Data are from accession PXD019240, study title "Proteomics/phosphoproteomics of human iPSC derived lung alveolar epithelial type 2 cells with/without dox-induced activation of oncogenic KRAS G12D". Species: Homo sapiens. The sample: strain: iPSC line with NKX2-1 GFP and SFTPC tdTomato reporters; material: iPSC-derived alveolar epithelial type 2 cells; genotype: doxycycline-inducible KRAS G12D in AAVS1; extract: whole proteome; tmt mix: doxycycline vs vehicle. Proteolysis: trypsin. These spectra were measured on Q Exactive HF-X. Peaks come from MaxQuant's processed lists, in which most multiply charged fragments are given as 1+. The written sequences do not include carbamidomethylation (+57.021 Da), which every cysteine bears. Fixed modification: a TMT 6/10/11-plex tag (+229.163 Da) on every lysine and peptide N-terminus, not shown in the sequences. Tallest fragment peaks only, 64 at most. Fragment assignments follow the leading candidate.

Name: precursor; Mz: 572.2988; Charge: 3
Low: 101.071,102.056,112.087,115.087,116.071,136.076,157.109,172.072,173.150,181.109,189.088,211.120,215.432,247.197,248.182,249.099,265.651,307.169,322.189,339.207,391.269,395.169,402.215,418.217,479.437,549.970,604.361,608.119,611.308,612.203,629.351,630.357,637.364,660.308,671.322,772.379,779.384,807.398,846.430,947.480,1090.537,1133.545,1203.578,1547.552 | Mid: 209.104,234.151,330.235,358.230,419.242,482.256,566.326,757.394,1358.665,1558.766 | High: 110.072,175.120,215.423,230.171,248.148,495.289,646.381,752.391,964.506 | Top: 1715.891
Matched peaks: 175.120 = y1 +R, 322.189 = y2 +F, 419.242 = y3 +P, 646.381 = y5 +AR, 482.256 = y8++ +TSE, 358.230 = b1 +Q, 495.289 = b2 +H, 248.148 = b2++, 566.326 = b3 +A, 637.364 = b4 +A, 752.391 = b5 +D, 157.109 = y1-H2O, 402.215 = y3-NH3, 629.351 = y5-NH3, 1203.578 = y11-NH3, 418.217 = b6-H2O++, 330.235 = a1, 181.109 = int(HA-CO), 189.088 = int(TS), 209.104 = int(HA), 395.169 = int(HAAD), 101.071 = imm(Q), 102.056 = imm(E), 110.072 = imm(H), 112.087 = imm(R-NH3), 230.171 = cleaved tag
Best match: QHAADTSEARPFR (confidence 99%)
Modified residues: only the fixed ones
Molecular formula: C70[13C]4H116N23[15N]O23
Mass error: -0.2 ppm
Bonds covered: 9 of 12
From protein: SPATS2-like protein (SPATS2L, Q9NUQ6)
Position in protein: 512-524